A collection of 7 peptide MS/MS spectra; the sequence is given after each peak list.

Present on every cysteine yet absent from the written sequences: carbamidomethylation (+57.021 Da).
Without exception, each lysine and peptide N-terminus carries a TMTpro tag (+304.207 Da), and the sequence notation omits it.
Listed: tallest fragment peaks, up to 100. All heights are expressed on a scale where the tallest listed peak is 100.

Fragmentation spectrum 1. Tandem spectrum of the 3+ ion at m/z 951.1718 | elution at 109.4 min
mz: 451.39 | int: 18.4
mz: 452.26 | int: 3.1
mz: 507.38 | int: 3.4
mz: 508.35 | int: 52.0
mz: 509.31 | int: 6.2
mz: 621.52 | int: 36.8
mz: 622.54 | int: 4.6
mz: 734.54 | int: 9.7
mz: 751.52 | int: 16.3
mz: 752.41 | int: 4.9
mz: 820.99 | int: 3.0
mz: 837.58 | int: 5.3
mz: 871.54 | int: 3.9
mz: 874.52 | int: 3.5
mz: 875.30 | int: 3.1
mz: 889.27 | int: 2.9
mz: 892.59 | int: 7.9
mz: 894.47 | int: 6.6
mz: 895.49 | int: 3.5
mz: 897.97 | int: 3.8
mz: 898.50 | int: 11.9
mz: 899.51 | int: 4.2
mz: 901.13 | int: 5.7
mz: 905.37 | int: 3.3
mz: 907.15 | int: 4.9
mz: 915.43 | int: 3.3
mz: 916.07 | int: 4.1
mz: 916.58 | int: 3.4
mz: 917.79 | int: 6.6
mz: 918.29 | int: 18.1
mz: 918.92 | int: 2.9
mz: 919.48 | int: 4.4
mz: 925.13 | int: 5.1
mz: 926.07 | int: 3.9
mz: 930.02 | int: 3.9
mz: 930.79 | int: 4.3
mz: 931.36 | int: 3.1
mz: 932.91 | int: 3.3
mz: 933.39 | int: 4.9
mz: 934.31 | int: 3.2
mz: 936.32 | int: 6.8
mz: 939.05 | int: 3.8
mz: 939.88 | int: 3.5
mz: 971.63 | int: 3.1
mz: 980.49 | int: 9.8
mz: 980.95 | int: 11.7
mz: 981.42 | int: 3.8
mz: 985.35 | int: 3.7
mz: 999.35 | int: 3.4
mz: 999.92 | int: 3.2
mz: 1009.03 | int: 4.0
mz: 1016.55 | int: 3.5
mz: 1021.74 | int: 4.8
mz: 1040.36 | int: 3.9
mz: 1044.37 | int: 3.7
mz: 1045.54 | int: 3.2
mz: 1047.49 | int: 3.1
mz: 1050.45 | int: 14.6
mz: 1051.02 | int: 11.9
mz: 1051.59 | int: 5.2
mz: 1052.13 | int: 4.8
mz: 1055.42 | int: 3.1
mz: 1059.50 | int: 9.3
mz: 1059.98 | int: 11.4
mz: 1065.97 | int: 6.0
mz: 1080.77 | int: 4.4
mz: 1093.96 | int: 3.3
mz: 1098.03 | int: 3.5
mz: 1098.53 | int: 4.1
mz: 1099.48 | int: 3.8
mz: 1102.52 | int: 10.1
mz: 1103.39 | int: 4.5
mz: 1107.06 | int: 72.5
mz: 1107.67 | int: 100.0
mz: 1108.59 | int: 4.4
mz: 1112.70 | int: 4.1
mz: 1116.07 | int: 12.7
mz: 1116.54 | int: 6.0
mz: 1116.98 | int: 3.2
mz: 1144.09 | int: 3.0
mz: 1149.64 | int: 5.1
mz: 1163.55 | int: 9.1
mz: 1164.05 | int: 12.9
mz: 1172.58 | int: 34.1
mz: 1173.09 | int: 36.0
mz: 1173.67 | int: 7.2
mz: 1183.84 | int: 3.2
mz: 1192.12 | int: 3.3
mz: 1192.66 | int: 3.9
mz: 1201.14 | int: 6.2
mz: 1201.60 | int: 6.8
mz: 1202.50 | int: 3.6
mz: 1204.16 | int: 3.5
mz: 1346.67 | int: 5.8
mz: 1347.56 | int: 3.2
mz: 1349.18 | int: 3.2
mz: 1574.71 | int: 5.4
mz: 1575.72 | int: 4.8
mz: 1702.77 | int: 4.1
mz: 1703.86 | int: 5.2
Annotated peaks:
451.39,y1
508.35,y2
621.52,y3
734.54,y4
892.59,y6
1021.74,y7
1149.64,y8
1051.02,y16(2+)
1107.67,y17(2+)
751.52,b4
898.50,b5
1102.52,b7
1346.67,b9
1574.71,b11
1702.77,b12
980.95,b14(2+)
1009.03,b15(2+)
1059.98,b16(2+)
1116.07,b17(2+)
1172.58,b18(2+)
1201.14,b19(2+)
1050.45,b16-H2O(2+)
1163.55,b18-H2O(2+)
452.26,y1 isotope
509.31,y2 isotope
622.54,y3 isotope
752.41,b4 isotope
899.51,b5 isotope
1103.39,b7 isotope
1347.56,b9 isotope
1575.72,b11 isotope
1703.86,b12 isotope
Suggested sequence: DFAIFGFDEDLQQEGTLLGK, probability 0.99

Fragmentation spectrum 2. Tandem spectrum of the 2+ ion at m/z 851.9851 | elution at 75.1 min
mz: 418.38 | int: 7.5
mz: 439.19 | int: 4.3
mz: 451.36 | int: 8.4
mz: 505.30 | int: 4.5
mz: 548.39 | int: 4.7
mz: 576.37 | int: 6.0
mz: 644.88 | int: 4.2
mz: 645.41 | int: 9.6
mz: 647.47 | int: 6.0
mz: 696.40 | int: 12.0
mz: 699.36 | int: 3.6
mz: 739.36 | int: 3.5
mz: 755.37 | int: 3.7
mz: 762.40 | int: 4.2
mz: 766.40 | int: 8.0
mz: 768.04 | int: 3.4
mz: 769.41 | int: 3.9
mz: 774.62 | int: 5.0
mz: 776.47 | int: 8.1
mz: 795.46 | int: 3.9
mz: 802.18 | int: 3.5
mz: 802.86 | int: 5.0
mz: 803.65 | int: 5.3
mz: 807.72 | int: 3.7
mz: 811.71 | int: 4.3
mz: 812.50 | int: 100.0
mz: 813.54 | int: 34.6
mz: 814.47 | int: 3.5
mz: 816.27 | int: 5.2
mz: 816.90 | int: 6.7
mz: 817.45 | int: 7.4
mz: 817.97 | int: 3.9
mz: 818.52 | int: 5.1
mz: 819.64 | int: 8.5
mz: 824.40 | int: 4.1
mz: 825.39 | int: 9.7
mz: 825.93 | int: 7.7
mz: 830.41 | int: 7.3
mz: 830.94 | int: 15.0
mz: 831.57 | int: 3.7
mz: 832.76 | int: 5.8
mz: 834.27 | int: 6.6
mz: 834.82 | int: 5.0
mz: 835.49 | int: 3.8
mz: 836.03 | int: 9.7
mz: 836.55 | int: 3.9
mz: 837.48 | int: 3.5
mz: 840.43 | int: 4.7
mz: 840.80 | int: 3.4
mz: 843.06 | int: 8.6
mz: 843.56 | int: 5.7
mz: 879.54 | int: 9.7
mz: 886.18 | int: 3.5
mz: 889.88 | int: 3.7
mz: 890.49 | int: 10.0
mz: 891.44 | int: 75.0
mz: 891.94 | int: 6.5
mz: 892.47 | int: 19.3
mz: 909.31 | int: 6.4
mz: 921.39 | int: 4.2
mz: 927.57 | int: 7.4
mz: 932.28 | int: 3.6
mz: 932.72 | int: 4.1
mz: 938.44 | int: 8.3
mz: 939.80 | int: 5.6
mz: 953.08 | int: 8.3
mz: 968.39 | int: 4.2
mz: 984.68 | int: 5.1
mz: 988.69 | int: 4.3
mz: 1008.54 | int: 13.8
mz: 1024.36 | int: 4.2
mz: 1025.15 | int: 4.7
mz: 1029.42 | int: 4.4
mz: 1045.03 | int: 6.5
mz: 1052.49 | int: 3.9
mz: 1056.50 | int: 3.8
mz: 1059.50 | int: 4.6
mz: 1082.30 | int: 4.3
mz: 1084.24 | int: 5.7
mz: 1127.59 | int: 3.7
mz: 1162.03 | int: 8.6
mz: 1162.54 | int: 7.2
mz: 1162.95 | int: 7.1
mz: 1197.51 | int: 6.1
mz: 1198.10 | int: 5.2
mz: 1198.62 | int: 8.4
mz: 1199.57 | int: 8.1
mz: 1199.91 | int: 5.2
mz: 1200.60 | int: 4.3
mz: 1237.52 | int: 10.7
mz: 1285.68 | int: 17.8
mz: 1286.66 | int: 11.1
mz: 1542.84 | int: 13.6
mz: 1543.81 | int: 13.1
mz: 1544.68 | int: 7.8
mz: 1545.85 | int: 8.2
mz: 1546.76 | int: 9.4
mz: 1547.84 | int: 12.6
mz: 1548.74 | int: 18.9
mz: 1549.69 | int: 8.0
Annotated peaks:
812.50,y7
927.57,y8
1056.50,y9
1127.59,y10
1198.62,y11
1285.68,y12
418.38,b1
505.30,b2
576.37,b3
647.47,b4
776.47,b5
891.44,b6
988.69,b7
795.46,y7-NH3
548.39,a3
843.06,precursor-H2O(2+)
813.54,y7 isotope
1286.66,y12 isotope
Suggested sequence: LSAAEDPLVQSLR, probability 0.99

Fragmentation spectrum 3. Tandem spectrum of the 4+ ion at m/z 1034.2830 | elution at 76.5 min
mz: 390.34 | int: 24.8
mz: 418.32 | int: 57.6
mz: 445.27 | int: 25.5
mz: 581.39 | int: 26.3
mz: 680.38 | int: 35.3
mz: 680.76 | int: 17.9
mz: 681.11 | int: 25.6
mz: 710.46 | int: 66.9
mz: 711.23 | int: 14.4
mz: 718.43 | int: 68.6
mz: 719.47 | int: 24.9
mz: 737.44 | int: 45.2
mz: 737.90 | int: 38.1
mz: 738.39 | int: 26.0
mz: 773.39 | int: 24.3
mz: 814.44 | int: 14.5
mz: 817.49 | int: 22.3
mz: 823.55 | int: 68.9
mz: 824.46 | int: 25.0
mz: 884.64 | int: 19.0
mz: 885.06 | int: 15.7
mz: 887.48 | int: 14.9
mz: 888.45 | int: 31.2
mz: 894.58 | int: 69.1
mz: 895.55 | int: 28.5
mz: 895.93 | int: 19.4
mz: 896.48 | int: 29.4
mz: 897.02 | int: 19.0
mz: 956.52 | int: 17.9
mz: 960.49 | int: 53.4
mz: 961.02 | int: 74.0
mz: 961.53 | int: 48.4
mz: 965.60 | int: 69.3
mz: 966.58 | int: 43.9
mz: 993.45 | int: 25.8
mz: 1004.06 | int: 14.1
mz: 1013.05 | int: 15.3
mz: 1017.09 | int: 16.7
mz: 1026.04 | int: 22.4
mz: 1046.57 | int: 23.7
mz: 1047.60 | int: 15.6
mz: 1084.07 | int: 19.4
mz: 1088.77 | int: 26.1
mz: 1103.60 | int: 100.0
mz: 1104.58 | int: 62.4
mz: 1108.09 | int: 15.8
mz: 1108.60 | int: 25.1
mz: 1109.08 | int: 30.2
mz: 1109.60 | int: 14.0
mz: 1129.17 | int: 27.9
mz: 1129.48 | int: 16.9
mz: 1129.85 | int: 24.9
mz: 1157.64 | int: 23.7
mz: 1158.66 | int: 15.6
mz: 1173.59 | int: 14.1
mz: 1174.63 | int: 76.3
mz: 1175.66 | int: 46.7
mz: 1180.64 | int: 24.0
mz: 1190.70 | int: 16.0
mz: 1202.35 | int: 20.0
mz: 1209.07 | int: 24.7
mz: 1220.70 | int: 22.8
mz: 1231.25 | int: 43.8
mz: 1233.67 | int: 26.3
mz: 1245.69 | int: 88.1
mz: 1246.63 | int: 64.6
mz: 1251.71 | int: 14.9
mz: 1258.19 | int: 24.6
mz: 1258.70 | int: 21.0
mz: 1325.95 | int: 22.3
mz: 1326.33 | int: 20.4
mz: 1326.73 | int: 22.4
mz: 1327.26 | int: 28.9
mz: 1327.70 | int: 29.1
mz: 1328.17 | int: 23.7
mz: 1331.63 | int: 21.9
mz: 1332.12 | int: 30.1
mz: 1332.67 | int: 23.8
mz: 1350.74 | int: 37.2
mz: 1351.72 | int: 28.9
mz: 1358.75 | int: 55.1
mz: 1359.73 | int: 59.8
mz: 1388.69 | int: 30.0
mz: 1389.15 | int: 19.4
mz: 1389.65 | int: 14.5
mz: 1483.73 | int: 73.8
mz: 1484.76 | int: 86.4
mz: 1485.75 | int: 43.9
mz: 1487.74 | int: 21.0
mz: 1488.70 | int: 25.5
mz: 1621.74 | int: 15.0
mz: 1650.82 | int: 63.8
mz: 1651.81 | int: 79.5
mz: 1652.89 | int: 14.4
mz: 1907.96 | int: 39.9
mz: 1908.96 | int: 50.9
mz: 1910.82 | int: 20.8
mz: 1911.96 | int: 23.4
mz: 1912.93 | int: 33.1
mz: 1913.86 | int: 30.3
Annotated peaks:
445.27,y4
773.39,y8
1157.64,y12
1483.73,y16
1108.09,y23(2+)
1359.73,b6
680.38,b6(2+)
814.44,b9(2+)
960.49,b11(2+)
1326.33,b18(2+)
884.64,b18(3+)
993.45,b22(3+)
737.44,b1 or b7(2+)
895.93,y19(2+) or b10(2+)
1331.63,y27(2+) or a6
1158.66,y12 isotope
Suggested sequence: KCFSIDNPGYEPEVVAVHPGGDTVAIGGVDGNVR, probability 0.90

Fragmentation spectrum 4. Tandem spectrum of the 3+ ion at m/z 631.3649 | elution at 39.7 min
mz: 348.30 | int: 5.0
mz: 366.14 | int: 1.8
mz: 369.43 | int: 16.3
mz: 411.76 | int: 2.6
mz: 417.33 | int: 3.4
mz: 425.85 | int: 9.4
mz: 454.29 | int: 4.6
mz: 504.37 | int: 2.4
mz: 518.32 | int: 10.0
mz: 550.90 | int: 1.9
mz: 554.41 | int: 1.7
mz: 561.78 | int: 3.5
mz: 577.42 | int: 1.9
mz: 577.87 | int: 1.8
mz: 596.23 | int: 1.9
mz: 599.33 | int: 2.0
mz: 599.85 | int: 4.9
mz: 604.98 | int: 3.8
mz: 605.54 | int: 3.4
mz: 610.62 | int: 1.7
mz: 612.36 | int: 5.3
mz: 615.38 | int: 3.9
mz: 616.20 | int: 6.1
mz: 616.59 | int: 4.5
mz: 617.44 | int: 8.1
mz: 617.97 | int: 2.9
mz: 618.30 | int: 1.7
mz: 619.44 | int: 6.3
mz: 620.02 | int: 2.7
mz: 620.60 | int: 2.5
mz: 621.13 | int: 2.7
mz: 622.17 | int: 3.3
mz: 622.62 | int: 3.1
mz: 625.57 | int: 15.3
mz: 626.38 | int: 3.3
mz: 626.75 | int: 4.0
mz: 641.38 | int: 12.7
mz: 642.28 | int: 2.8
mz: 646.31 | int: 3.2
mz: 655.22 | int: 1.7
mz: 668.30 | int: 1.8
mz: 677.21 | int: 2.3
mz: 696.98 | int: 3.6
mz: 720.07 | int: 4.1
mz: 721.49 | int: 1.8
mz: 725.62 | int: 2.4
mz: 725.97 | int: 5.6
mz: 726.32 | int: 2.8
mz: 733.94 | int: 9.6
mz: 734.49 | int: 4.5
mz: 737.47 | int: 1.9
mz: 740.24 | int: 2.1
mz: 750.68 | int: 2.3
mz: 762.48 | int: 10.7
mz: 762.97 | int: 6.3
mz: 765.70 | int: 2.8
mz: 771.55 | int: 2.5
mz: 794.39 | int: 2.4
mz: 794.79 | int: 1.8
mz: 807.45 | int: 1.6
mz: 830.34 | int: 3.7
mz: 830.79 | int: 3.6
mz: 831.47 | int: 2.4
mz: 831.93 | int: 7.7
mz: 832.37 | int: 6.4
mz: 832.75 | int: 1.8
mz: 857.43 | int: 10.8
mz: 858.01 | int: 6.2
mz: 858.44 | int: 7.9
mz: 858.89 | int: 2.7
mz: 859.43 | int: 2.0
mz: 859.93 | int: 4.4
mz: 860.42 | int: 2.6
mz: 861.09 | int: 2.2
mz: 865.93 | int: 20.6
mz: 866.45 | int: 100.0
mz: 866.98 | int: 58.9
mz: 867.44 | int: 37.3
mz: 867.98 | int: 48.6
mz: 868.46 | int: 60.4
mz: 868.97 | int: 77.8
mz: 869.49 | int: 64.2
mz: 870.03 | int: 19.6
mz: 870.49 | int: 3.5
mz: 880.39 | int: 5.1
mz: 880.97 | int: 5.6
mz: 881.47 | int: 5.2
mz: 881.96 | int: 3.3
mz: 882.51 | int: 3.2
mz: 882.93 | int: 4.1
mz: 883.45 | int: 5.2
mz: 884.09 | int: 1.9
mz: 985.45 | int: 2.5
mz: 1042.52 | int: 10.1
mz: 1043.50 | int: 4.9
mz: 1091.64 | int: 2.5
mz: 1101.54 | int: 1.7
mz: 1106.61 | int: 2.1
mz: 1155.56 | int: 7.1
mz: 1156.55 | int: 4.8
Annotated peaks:
641.38,y6
857.43,y8
985.45,y9
1042.52,y10
1155.56,y11
425.85,b2(2+)
518.32,b4(2+)
733.94,b8(2+)
762.48,b9(2+)
617.44,b6-H2O(2+)
369.43,b1(2+) or y3
625.57,precursor-H2O(3+)
642.28,y6 isotope
1043.50,y10 isotope
1156.55,y11 isotope
Suggested sequence: KLGQSESQGPPR, probability 0.90

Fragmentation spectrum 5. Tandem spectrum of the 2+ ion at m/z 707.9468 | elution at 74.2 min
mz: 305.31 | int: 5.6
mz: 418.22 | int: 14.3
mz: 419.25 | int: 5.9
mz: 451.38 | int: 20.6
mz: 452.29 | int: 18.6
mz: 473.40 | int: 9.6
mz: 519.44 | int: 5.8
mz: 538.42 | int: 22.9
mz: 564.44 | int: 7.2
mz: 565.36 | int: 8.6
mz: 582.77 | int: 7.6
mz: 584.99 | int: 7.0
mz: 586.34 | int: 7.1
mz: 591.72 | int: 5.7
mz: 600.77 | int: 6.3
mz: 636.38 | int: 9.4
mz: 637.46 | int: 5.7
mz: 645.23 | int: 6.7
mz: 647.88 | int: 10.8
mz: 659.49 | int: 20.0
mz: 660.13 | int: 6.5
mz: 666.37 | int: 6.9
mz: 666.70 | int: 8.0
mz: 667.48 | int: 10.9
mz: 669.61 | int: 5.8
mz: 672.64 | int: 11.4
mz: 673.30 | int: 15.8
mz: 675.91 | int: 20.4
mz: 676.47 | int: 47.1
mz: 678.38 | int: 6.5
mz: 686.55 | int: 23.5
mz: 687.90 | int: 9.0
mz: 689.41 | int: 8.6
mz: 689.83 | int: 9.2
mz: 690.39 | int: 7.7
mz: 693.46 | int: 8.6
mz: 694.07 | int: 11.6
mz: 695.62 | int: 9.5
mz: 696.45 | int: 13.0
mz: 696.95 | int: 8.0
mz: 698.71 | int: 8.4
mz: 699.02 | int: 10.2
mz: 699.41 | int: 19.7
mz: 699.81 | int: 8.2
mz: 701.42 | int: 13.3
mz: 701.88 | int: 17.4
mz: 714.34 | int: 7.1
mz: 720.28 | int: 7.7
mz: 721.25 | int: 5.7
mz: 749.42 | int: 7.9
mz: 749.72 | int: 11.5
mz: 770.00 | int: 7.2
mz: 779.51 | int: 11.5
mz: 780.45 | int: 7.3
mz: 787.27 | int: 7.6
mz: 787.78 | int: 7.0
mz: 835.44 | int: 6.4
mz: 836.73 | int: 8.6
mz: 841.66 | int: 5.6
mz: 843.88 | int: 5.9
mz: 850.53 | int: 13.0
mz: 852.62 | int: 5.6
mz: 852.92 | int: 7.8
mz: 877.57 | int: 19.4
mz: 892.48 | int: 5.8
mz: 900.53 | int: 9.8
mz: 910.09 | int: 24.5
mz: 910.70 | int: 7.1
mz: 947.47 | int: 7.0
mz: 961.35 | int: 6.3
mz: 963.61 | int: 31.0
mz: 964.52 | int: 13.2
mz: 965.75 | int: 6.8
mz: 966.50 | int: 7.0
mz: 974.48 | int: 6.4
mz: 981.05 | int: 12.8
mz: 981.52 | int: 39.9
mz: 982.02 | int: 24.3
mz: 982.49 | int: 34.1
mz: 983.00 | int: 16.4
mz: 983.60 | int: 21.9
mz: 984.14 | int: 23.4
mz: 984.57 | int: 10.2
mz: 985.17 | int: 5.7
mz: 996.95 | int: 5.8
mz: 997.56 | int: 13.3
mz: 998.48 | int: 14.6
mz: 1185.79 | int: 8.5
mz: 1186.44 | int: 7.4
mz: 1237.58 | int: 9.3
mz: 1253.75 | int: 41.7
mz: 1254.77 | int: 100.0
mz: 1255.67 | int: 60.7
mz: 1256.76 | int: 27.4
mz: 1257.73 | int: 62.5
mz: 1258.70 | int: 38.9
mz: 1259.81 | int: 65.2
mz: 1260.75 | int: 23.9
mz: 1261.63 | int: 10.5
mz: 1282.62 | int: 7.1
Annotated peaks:
451.38,y1
538.42,y2
666.37,y3
779.51,y4
850.53,y5
963.61,y6
452.29,b1
565.36,b2
636.38,b3
749.42,b4
877.57,b5
699.02,precursor-H2O(2+)
780.45,y4 isotope
Suggested sequence: FLALQSK, probability 0.90

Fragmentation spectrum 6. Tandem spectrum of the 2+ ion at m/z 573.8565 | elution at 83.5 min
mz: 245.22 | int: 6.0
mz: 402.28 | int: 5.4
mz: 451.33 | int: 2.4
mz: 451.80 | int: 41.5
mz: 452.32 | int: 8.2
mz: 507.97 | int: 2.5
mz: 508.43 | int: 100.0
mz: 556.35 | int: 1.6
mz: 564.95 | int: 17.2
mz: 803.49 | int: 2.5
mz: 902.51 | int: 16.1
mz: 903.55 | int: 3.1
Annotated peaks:
245.22,y2
803.49,b5
902.51,b6
564.95,precursor-H2O(2+)
903.55,b6 isotope
Suggested sequence: EVAQAVLL, probability 0.90

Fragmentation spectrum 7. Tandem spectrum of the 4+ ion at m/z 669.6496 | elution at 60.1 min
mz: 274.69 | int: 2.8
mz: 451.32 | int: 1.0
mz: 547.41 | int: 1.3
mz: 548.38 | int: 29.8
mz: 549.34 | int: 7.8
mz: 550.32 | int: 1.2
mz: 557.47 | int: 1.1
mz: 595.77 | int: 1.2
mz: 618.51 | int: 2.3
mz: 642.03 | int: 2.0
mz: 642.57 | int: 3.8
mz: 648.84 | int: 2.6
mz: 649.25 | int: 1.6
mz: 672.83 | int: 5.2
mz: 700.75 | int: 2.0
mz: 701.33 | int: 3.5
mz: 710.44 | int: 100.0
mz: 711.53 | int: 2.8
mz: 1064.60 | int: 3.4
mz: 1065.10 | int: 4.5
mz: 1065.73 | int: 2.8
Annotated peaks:
451.32,y1
548.38,y2
274.69,y2(2+)
648.84,b11(3+)
1065.10,b13(2+)
710.44,b13(3+)
549.34,y2 isotope
Suggested sequence: KIQDHQVVINCAIPK, probability 0.99

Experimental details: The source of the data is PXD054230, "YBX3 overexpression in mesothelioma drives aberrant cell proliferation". Sample species: Homo sapiens. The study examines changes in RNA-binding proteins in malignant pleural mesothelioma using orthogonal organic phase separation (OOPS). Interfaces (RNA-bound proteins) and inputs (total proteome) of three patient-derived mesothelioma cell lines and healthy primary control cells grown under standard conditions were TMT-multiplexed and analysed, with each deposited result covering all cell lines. Conditions of this sample: material: cultured cells; mixed conditions: mesothelioma patient-derived cell lines 7T, 8T, 13T and healthy primary control cells. Proteolysis: trypsin. Acquired on Orbitrap Fusion Lumos with CID. Fragment masses are of low resolution, good to about 0.5 m/z.